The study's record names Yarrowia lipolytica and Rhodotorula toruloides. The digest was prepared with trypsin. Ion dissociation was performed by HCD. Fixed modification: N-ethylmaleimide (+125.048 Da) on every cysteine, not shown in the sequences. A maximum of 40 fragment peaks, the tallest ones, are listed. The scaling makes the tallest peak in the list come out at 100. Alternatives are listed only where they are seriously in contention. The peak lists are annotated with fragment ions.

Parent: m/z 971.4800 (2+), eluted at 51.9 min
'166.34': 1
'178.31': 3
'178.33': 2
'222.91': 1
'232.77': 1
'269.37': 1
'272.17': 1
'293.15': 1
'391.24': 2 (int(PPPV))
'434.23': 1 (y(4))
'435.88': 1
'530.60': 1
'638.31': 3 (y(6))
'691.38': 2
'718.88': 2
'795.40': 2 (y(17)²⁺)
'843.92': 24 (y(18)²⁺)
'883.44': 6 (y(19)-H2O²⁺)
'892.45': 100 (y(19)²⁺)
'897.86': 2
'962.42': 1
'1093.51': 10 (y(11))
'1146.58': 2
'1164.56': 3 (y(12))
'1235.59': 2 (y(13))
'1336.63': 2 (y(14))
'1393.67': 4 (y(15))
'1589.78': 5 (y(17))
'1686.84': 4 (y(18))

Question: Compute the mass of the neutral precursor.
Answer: Mass (neutral) 1940.945 Da, computed as (m/z − 1.00728) × 2.

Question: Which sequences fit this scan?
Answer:
1. SAPPPVGTAAPGSVDGFTGEK	99%

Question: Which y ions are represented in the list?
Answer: y4, y6, y11, y12, y13, y14, y15, y17, y18 and y19.

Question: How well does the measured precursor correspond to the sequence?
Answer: The m/z calculates to 971.4813, so the error is -1.3 ppm.

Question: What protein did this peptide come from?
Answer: branched-chain-amino-acid transaminase (AAT19DRAFT_14610, A0A2T0A8C0, Rhodotorula toruloides), residues 44 to 64; it is shared, with other genes numbering 1.

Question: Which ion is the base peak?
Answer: m/z: 892.45 | Ion: y(19)²⁺ | Description: the last 19 residues (PPPVGTAAPGSVDGFTGEK), charge 2+